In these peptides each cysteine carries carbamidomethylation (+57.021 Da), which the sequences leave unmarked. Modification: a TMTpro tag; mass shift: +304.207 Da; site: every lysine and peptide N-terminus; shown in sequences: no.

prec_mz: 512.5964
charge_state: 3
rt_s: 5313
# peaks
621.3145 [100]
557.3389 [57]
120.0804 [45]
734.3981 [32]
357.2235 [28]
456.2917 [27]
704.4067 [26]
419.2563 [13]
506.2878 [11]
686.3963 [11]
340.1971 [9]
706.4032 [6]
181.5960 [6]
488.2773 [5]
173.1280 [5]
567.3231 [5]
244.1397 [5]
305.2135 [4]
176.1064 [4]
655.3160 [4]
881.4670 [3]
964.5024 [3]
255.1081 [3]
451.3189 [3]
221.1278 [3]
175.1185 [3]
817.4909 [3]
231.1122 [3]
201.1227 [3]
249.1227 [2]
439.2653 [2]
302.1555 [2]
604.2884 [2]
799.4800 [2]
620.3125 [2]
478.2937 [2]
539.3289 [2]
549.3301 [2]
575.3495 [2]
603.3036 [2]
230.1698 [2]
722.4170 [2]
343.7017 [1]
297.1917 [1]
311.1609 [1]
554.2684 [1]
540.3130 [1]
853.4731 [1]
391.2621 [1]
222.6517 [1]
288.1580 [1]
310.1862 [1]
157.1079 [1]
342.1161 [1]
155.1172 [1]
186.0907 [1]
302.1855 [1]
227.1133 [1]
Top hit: NSDLFTVLS(ph)R (99%)
Formula: C58[13C]7H108N15[15N]2O23P; Intensity explained: 85%; Bond coverage: 8 of 9; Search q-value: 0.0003; From protein: Protein furry homolog (Fry, E9Q8I9); Protein positions: 1928-1937; Protein's organism: Mus musculus
Peaks accounted for:
immonium F: 120.0804
y1-18: 157.1079
internal-TV-28: 173.1280
y1: 175.1185
internal-TV: 201.1227
internal-FT-28: 221.1278
internal-FT-18: 231.1122
y2-98: 244.1397
internal-FT: 249.1227
whole tag: 305.2135
y2: 342.1161
y3-98: 357.2235
a1: 391.2621
b1: 419.2563
y4-98: 456.2917
a2: 478.2937
b2-18: 488.2773
b2: 506.2878
y4: 554.2684
y5-98: 557.3389
b3-18: 603.3036
b3-17: 604.2884
b3: 621.3145
y5: 655.3160
y6-98: 704.4067
a4: 706.4032
b4: 734.3981
y7-98: 817.4909
a5: 853.4731
b5: 881.4670
b6-18: 964.5024

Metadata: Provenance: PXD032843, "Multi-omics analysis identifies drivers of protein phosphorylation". Source species: Mus musculus. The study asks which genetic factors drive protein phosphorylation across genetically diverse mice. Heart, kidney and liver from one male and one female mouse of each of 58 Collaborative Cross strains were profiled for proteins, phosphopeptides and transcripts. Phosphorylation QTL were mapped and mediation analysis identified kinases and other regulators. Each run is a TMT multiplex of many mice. The sample: strain: Collaborative Cross strains (mixed in multiplex); material: heart; treatment: fasted 6 hours; extract: Fe-NTA phosphopeptide enrichment; multiplexed samples: male and female mice of 58 Collaborative Cross strains plus pooled reference. Protease used: trypsin. The peptide ions were fragmented by HCD.